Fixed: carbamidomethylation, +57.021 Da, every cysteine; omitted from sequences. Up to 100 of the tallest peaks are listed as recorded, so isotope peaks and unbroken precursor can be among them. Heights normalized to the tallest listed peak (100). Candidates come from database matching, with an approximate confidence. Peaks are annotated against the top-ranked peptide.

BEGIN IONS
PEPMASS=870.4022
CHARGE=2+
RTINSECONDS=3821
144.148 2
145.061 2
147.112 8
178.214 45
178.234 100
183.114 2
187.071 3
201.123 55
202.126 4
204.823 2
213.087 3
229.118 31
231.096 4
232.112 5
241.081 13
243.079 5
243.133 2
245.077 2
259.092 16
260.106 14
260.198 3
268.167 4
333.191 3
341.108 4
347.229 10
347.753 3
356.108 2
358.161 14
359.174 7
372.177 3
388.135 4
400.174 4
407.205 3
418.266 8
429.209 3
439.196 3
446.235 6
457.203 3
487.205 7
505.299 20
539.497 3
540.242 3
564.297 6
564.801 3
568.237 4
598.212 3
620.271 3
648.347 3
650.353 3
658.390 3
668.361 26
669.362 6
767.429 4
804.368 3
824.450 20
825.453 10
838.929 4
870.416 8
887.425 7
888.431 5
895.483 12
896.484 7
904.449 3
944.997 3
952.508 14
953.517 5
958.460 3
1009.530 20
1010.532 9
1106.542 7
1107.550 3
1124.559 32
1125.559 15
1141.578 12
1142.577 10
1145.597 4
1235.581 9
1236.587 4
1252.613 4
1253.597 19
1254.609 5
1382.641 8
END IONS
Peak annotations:
y1 +K 147.11
y2 +L 260.20
y3 +S 347.23
y4 +A 418.27
y5 +S 505.30
y6 +Y 668.36
y7 +V 767.43
y8 +G 824.45
y9 +A 895.48
y10 +G 952.51
y11 +G 1009.53
y12 +N[+0.9840] 1124.56
y13 +E 1253.60
y14 +E 1382.64
b2 +DL 229.12
b3 +E 358.16
b4 +E 487.21
y6-H2O 650.35
y12-H2O 1106.54
y13-H2O 1235.58
y16-NH3++ 804.37
a2 201.12
EE-CO internal 231.10
EE-H2O internal 241.08
LE internal 243.13
EN[+0.9840] internal 245.08
EE internal 259.09
LEE internal 372.18
EEE internal 388.14
a2 isotope 202.13
y6 isotope 669.36
y8 isotope 825.45
y9 isotope 896.48
y10 isotope 953.52
y11 isotope 1010.53
y12-H2O isotope 1107.55
y12 isotope 1125.56
y13-H2O isotope 1236.59
y13 isotope 1254.61
ID: DLEEEN[+0.9840]GGAGVYSASLK
Probability: 99%
Modified residues: deamidation on N6 | Molecular formula: C73H114N18O31 | Calculated mass: 1738.7897 Da | Backbone bonds with an ion: 15 of 16 | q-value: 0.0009

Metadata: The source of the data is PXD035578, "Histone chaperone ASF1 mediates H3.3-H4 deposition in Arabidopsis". Material from Arabidopsis thaliana was analysed. Sample conditions: strain: Col-0; method: IP-MS, 140 min gradient, Orbitrap. Digested with trypsin. Fragmentation mode: HCD.